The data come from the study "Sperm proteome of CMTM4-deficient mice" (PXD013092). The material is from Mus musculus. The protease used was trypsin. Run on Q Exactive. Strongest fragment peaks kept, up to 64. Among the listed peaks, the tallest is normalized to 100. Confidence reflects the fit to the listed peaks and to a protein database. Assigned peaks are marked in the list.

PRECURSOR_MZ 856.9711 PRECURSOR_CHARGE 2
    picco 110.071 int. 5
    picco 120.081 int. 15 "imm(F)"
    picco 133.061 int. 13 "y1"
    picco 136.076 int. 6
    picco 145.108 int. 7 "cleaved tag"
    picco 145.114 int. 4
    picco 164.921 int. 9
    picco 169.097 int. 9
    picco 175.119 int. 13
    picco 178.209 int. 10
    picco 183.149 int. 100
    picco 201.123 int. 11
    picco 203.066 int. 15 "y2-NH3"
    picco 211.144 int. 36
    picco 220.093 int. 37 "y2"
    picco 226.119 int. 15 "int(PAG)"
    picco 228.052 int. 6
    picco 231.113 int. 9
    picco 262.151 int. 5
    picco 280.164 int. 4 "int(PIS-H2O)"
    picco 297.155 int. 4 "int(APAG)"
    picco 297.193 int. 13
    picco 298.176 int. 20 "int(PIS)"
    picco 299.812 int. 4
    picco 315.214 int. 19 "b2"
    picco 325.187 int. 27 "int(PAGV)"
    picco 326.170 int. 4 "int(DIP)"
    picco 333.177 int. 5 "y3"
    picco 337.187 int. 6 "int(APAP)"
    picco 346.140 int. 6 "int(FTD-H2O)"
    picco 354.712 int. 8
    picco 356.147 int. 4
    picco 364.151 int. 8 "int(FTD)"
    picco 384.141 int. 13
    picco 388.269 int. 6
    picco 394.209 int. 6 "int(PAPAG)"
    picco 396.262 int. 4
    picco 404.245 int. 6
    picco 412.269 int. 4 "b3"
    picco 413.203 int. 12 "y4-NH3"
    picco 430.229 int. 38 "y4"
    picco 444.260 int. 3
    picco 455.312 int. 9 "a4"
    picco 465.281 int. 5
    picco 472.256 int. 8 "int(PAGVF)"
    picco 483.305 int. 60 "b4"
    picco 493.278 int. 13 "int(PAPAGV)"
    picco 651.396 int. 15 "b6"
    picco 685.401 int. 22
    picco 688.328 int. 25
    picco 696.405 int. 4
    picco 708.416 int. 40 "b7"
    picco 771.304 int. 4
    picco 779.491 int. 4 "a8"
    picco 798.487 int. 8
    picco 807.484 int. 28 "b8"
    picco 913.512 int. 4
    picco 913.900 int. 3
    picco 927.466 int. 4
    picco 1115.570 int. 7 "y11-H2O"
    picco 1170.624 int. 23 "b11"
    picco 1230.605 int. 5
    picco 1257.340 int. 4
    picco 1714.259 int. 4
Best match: [iTRAQ4plex]-VAPAPAGVFTDIPISN - 99%
Formula: C76[13C]3H125N18[15N]O23; Theoretical neutral mass: 1711.9267 Da; Cleavages seen: 11 of 15; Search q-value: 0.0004; Protein match: Dihydrolipoyllysine-residue acetyltransferase component of pyruvate dehydrogenase complex, mitochondrial (Dlat, Q8BMF4); Organism: Mus musculus; Measured neutral mass: 1711.928 Da; Specificity: one end was not made by the enzyme